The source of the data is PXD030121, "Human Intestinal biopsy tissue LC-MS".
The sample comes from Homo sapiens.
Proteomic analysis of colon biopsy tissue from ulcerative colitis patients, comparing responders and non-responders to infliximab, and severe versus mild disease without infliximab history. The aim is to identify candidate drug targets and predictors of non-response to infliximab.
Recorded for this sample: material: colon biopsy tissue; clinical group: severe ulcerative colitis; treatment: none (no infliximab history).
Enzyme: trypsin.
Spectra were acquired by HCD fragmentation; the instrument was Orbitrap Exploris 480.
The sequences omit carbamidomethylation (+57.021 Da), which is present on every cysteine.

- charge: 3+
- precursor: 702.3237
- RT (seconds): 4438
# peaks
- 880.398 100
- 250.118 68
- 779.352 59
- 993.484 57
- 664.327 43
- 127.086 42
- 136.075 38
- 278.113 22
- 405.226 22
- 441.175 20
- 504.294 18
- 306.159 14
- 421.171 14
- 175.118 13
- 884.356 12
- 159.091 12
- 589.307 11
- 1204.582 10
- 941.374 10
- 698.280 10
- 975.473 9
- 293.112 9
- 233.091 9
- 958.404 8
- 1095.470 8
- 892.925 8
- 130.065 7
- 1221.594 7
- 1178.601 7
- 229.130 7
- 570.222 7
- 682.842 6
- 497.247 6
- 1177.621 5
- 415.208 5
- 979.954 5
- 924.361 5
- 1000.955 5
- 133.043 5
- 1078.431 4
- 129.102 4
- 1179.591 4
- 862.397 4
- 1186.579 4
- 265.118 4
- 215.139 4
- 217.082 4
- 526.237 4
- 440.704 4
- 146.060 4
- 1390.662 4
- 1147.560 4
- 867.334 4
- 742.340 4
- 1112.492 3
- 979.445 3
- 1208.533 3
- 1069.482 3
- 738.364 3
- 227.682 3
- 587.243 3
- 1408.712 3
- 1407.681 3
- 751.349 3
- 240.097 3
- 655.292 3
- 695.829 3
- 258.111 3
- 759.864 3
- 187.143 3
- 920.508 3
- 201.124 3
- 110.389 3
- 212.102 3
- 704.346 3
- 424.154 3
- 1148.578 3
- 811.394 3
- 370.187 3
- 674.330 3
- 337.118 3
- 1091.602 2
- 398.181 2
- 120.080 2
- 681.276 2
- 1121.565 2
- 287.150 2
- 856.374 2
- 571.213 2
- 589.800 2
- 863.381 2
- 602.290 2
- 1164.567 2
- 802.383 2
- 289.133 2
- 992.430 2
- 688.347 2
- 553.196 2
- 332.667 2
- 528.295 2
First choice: NYYEQWGK(+43.01)LTDCVVMR [90%]
Mods: carbamylation on K8
Elemental formula: C92H137N25O28S2
Calculated monoisotopic mass: 2103.9506 Da
Mass error: -0.6 ppm
From protein: Heterogeneous nuclear ribonucleoproteins A2/B1 (HNRNPA2B1, P22626)
Organism: Homo sapiens
Order not shown by the fragments: N1-Y2
Labelled peaks: 175.118: y1; 306.159: y2; 405.226: y3; 504.294: y4; 664.327: y5; 332.667: y5²⁺; 779.352: y6; 880.398: y7; 440.704: y7²⁺; 993.484: y8; 497.247: y8²⁺; 1221.594: y10; 1407.681: y11; 704.346: y11²⁺; 278.113: b2; 441.175: b3; 570.222: b4; 698.280: b5; 884.356: b6; 941.374: b7; 1112.492: b8; 289.133: y2-NH3; 862.397: y7-H2O; 863.381: y7-NH3; 975.473: y8-H2O; 1147.560: y9-NH3; 1204.582: y10-NH3; 1390.662: y11-NH3; 695.829: y11-NH3²⁺; 759.864: y12-NH3²⁺; 424.154: b3-NH3; 553.196: b4-NH3; 867.334: b6-NH3; 924.361: b7-NH3; 1208.533: b9-NH3; 655.292: b10-NH3²⁺; 250.118: a2; 187.143: internal-LT-CO; 215.139: internal-LT; 217.082: internal-TD; 229.130: internal-GK(+43.01); 265.118: internal-YE-CO; 293.112: internal-YE; 415.208: internal-WGK(+43.01); 421.171: internal-YEQ; 528.295: internal-WGK(+43.01)L; 133.043: imm. C(cam); 136.075: imm. Y; 159.091: imm. W